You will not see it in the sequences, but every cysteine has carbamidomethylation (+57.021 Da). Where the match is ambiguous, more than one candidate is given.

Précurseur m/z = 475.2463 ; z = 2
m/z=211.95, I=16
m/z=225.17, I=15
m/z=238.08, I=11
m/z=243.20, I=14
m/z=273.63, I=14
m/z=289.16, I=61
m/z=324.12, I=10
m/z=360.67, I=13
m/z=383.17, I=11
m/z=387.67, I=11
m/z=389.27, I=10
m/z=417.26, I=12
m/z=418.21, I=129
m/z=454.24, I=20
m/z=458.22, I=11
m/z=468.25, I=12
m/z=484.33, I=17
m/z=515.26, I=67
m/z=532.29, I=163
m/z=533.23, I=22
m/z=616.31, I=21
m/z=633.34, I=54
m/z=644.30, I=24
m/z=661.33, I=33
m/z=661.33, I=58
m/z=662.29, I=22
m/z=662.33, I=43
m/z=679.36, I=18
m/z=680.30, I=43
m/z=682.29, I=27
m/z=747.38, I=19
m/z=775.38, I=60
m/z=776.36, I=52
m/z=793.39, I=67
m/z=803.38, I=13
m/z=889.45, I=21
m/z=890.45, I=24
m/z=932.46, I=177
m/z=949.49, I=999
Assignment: RLFDENR
Conf.: 0.99
Mods: none; Error: +0.3 ppm; Matched intensity: 76%; Backbone bonds with an ion: 6 of 6; From protein: DNA-directed RNA polymerase subunit beta (rpoB, B8GZW7); Protein positions: 1034-1040; Organism: Caulobacter vibrioides; Neutral mass: 948.478 Da; Order not fixed by the main ion series: none
Peak assignments:
m/z=211.95, I=16 [unknown]
m/z=225.17, I=15 [unknown]
m/z=238.08, I=11 [unknown]
m/z=243.20, I=14 [unknown]
m/z=273.63, I=14 [unknown]
m/z=289.16, I=61 [y2]
m/z=324.12, I=10 [unknown]
m/z=360.67, I=13 [unknown]
m/z=383.17, I=11 [unknown]
m/z=387.67, I=11 [unknown]
m/z=389.27, I=10 [a3]
m/z=417.26, I=12 [b3]
m/z=418.21, I=129 [y3]
m/z=454.24, I=20 [unknown]
m/z=458.22, I=11 [unknown]
m/z=468.25, I=12 [unknown]
m/z=484.33, I=17 [unknown]
m/z=515.26, I=67 [b4-NH3]
m/z=532.29, I=163 [b4]
m/z=533.23, I=22 [y4]
m/z=616.31, I=21 [unknown]
m/z=633.34, I=54 [a5]
m/z=644.30, I=24 [b5-NH3]
m/z=661.33, I=33 [b5]
m/z=661.33, I=58 [unknown]
m/z=662.29, I=22 [y5-H2O]
m/z=662.33, I=43 [unknown]
m/z=679.36, I=18 [unknown]
m/z=680.30, I=43 [y5]
m/z=682.29, I=27 [unknown]
m/z=747.38, I=19 [a6]
m/z=775.38, I=60 [b6]
m/z=776.36, I=52 [y6-NH3]
m/z=793.39, I=67 [y6]
m/z=803.38, I=13 [unknown]
m/z=889.45, I=21 [unknown]
m/z=890.45, I=24 [unknown]
m/z=932.46, I=177 [unknown]
m/z=949.49, I=999 [prec]

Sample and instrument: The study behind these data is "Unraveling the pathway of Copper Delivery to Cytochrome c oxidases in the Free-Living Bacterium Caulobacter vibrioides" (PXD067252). Material from Caulobacter vibrioides NA1000 was analysed. Recorded for this sample: strain: NA1000; material: whole cells. The digesting enzyme was trypsin. MS/MS acquired on timsTOF Pro.